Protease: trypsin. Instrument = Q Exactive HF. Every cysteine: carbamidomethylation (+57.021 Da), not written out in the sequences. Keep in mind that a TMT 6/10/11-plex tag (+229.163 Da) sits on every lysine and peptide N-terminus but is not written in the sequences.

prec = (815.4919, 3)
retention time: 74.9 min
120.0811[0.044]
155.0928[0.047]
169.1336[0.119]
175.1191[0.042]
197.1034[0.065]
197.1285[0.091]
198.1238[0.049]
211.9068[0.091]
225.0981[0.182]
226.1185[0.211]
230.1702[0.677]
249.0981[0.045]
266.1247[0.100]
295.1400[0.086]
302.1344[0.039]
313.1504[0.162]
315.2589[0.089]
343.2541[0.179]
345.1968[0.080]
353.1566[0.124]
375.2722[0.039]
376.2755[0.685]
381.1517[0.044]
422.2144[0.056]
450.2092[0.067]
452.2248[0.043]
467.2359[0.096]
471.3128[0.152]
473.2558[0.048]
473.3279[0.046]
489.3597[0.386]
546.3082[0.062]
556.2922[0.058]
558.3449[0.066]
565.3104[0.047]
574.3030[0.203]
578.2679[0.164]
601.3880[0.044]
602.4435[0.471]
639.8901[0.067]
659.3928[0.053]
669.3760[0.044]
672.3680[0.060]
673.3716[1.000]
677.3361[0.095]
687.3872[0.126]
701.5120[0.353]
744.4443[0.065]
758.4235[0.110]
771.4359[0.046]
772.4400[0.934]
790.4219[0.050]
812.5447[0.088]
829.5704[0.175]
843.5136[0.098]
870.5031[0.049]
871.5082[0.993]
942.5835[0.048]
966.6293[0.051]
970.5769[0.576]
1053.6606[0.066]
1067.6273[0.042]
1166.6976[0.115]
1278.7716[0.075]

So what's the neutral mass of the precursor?
It comes to 2443.454 Da, via (m/z − 1.00728) × 3.

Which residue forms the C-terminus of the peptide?
Lysine [K].

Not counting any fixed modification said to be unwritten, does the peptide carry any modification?
No reportable modification.

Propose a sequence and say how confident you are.
LQSDVVVPVPQSHQVLIK, 99%

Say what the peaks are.
internal VP-28 = 169.1336, internal SH-28 = 197.1034, internal VP = 197.1285, internal PQ-28 = 198.1238, internal SH = 225.0981, internal PQ = 226.1185, cleaved tag = 230.1702, internal HQ = 266.1247, internal PQS-18 = 295.1400, internal SDV = 302.1344, internal PQS = 313.1504, a1 = 315.2589, b1 = 343.2541, internal QSH = 353.1566, y1 = 376.2755, internal PQSH = 450.2092, internal SHQV = 452.2248, b2 = 471.3128, y2 = 489.3597, b3 = 558.3449, internal PQSHQ = 578.2679, y3 = 602.4435, y9^2 = 639.8901, b4 = 673.3716, internal PQSHQV = 677.3361, y4 = 701.5120, a5 = 744.4443, b5 = 772.4400, y5-17 = 812.5447, y5 = 829.5704, a6 = 843.5136, b6 = 871.5082, a7 = 942.5835, y6 = 966.6293, b7 = 970.5769, y7 = 1053.6606, b8 = 1067.6273, b9 = 1166.6976, y9 = 1278.7716

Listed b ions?
b1, b2, b3, b4, b5, b6, b7, b8 and b9.

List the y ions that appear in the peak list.
y1, y2, y3, y4, y5, y6, y7 and y9.

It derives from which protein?
Quinone oxidoreductase (Cryz, P47199), residues 24 to 41.

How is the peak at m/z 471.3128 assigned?
At m/z 471.3128 the ion is b2, which denotes the first 2 residues (LQ), charge 1+.